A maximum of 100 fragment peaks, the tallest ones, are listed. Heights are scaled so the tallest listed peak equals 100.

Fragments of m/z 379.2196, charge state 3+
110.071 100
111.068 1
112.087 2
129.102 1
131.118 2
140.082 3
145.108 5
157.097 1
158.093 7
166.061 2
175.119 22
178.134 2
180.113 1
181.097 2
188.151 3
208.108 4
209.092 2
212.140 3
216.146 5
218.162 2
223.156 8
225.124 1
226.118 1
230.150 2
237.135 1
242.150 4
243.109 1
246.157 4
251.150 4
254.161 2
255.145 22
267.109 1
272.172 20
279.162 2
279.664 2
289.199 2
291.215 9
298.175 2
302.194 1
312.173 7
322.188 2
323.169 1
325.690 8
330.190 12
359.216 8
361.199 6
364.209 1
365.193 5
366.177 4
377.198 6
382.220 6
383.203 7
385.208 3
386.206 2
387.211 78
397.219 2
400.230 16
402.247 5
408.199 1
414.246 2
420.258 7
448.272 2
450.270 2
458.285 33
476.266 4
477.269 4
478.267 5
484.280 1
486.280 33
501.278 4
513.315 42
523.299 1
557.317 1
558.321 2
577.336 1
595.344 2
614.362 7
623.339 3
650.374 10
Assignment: (+144.10)-AGGGVHIQPR (0.99)
Modifications: an iTRAQ 4-plex tag on the N-terminus
Elemental formula: C46[13C]3H82N17[15N]O13
Explained intensity: 78%
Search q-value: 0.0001
Protein match: NADH dehydrogenase [ubiquinone] 1 beta subcomplex subunit 2, mitochondrial (Ndufb2, Q9CPU2)
Location: 34-43
Protein's organism: Mus musculus
Precursor neutral mass: 1134.637 Da
Peptide ends: one end was not made by the enzyme
Assigned peaks: 175.119 [y1] | 272.172 [y2] | 400.230 [y3] | 513.315 [y4] | 650.374 [y5] | 325.690 [y5++] | 216.146 [b1] | 330.190 [b3] | 387.211 [b4] | 486.280 [b5] | 623.339 [b6] | 312.173 [b6++] | 158.093 [y1-NH3] | 254.161 [y2-H2O] | 255.145 [y2-NH3] | 382.220 [y3-H2O] | 383.203 [y3-NH3] | 188.151 [a1] | 302.194 [a3] | 359.216 [a4] | 458.285 [a5] | 595.344 [a6] | 129.102 [int GV-CO] | 157.097 [int GV] | 223.156 [int HI-CO] | 226.118 [int QP] | 237.135 [int VH] | 242.150 [int IQ] | 251.150 [int HI] | 110.071 [H immonium] | 112.087 [R-NH3 immonium] | 145.108 [intact tag]

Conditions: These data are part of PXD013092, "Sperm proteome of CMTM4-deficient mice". Source organism: Mus musculus. Enzyme used for proteolysis: trypsin. Instrument for these spectra: Q Exactive.